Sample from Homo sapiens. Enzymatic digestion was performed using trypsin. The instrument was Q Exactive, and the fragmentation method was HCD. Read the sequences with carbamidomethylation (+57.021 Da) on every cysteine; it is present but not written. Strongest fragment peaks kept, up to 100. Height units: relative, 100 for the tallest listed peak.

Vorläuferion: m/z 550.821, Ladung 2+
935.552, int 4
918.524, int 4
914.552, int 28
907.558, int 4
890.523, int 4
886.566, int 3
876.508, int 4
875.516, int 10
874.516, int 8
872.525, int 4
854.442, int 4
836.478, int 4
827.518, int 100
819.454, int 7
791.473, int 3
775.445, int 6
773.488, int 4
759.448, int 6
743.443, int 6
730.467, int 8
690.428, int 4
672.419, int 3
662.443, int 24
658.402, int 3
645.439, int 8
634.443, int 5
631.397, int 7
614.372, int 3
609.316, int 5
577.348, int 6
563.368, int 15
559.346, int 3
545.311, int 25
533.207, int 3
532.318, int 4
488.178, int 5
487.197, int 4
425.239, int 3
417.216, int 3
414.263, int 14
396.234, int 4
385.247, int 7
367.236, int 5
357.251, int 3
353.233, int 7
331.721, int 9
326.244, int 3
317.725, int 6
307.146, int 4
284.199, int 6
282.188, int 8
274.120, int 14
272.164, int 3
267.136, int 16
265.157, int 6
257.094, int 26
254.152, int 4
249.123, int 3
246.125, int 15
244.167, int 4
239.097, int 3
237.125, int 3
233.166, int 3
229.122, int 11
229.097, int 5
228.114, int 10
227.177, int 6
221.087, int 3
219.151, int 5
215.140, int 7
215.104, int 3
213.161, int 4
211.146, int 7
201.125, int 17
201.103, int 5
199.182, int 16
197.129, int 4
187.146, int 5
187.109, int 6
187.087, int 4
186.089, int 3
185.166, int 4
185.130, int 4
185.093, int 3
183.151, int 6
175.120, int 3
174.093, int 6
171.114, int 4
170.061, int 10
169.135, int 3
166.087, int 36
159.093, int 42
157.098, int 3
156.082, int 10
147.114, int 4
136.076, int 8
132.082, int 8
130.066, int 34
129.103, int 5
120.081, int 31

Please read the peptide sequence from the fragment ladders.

The 2+ precursor at m/z 550.821 corresponds to a neutral mass of 1099.627 Da.

y series, read from the C-terminus, starting from water plus a proton (19.018):
y1 166.087: +147.069 = F
y2 265.157: +99.070 = V
y? 631.397: +366.240 = a gap that this step does not resolve
y? 730.467: +99.070 = V
y? 827.518: +97.051 = P
y? 914.552: +87.034 = S
From the last y ion up to MH+: 186.08 = W

The b series goes from the N-terminus, and its starting value is a proton (1.007):
b2 274.120: +273.113 = a mass that would fit C(+57.02) + L/I, or S + W
b? 836.478: +562.358 = a gap that this step does not resolve
b? 935.552: +99.074 = V
Last b ion to whole peptide (MH+, less water): 147.07 = F

Together the steps give WSPV[gap 366.240]VF, with each open stretch written as its mass.

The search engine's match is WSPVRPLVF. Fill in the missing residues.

RPL accounts for the 366.240 gap (calc. 366.238).
The peptide's calculated mass is 1099.618 Da.

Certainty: 0.99
Peak labels: y1 at 166.087; y2 at 265.157; y5 at 631.397; y6 at 730.467; y7 at 827.518; y7²⁺ at 414.263; y8 at 914.552; b2 at 274.120; b7 at 836.478; b8 at 935.552; y5-NH3 at 614.372; b5-NH3 at 609.316; b7-NH3 at 819.454; b8-NH3 at 918.524; a2 at 246.125; a8 at 907.558; PVR internal at 353.233; PVRPL internal at 563.368; PVRPLV internal at 662.443; imm F at 120.081; imm W at 159.093